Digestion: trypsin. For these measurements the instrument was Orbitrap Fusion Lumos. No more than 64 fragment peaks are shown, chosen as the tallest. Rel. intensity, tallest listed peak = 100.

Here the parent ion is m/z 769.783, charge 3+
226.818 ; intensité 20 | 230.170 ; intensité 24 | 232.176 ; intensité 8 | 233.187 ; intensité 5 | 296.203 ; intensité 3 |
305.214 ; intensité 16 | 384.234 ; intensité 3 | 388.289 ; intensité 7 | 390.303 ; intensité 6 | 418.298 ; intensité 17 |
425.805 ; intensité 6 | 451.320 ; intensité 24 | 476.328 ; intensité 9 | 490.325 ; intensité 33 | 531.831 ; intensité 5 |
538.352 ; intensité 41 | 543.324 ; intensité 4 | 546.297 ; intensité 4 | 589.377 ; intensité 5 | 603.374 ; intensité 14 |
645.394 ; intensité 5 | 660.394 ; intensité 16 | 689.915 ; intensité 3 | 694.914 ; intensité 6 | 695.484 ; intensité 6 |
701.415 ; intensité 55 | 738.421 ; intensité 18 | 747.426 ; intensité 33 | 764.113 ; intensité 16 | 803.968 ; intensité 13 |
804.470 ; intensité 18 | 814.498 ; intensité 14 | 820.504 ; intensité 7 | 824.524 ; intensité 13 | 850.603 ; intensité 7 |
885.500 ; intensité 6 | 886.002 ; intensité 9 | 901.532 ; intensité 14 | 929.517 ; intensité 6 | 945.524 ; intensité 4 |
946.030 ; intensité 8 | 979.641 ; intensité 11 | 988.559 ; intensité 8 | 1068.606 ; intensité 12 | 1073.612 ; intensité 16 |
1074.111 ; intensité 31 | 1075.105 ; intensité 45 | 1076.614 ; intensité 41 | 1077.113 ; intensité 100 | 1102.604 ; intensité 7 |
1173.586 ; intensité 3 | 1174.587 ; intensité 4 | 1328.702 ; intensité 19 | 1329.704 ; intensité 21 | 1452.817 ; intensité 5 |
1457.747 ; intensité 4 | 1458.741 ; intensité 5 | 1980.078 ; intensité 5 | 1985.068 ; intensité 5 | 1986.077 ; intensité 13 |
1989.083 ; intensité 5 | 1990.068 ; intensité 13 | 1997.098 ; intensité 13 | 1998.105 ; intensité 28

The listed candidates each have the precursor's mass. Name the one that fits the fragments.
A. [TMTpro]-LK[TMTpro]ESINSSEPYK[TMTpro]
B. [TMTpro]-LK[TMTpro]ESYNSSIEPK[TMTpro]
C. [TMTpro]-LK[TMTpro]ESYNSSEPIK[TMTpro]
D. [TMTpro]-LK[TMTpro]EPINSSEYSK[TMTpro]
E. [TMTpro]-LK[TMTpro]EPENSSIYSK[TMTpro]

The peptide is [TMTpro]-LK[TMTpro]EPENSSIYSK[TMTpro] (E). b and y ions that find a matching peak: 9 for A, 9 for B, 9 for C, 13 for D and 20 for E.

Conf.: high
Ions assigned: 305.214 [intact tag], 390.303 [a1+], 418.298 [b1+], 425.805 [b2++], 451.320 [y1+], 490.325 [b3++], 538.352 [y2+], 603.374 [b5++], 660.394 [b6++], 701.415 [y3+], 738.421 [b8-H2O++], 747.426 [b8++], 764.113 [prec-NH3+++], 803.968 [b9++], 804.470 [b9++ 13C], 814.498 [y4+], 850.603 [b2+], 885.500 [b10++], 886.002 [b10++ 13C], 901.532 [y5+], 945.524 [y11++], 946.030 [y11++ 13C], 979.641 [b3+], 988.559 [y6+], 1102.604 [y7+], 1328.702 [y9+], 1329.704 [y9+ 13C], 1457.747 [y10+], 1458.741 [y10+ 13C]